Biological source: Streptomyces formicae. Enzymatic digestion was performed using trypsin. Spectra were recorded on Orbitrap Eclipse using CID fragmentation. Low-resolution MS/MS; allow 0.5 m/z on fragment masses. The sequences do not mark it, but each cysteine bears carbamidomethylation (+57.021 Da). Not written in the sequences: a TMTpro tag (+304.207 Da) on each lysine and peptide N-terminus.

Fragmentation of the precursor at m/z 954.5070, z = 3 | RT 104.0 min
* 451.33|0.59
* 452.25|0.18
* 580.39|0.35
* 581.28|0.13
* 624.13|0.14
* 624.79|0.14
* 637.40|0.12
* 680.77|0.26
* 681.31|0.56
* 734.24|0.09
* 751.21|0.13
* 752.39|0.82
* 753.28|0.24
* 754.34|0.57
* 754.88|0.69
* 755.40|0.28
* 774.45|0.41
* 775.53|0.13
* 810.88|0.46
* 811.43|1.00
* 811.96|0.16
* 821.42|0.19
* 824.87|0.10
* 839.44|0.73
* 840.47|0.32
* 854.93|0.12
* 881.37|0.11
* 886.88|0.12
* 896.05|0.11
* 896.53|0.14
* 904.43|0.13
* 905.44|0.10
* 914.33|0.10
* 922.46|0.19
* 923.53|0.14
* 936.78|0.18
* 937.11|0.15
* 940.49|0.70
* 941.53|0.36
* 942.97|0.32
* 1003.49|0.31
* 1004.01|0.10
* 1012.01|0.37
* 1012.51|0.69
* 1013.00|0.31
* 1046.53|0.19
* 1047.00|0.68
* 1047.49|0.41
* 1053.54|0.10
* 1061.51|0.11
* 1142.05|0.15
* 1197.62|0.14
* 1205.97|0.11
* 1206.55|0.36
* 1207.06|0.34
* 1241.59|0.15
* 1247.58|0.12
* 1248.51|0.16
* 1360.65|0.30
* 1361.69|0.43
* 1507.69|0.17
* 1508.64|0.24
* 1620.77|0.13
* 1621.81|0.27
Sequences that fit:
1. INEIDGDWLFLSTLTSDGEK	99%
Mods: only the fixed ones
Molecular formula: C116[13C]14H203N25[15N]4O42
Source protein: Iron(III) dicitrate transport system, periplasmic iron-binding protein FecB (KY5_3421, A0A291Q9R6)
Position in protein: 260-279
Taxon: Streptomyces formicae
Residues whose order the peaks leave open: I1-I4, D5-D7
Fragment annotation: 752.39 -> y4, 839.44 -> y5, 940.49 -> y6, 1012.51 -> b15++, 754.88 -> b10++, 451.33 -> y1, 810.88 -> b11++, 774.45 -> b4, 1206.55 -> b19++, 941.53 -> y6 isotope, 580.39 -> y2, 840.47 -> y5 isotope, 1360.65 -> b9, 753.28 -> y4 isotope, 1046.53 -> b16-H2O++, 922.46 -> y6-H2O, 821.42 -> y5-H2O, 452.25 -> y1 isotope, 1507.69 -> b10, 1241.59 -> y9, 1142.05 -> b18++, 923.53 -> y6-H2O isotope, 581.28 -> y2 isotope, 1620.77 -> b11, 775.53 -> b4 isotope, 751.21 -> y11++, 637.40 -> y3, 1247.58 -> b8, 854.93 -> b12++, 896.05 -> b13-H2O++, 1061.51 -> b7, 1053.54 -> y7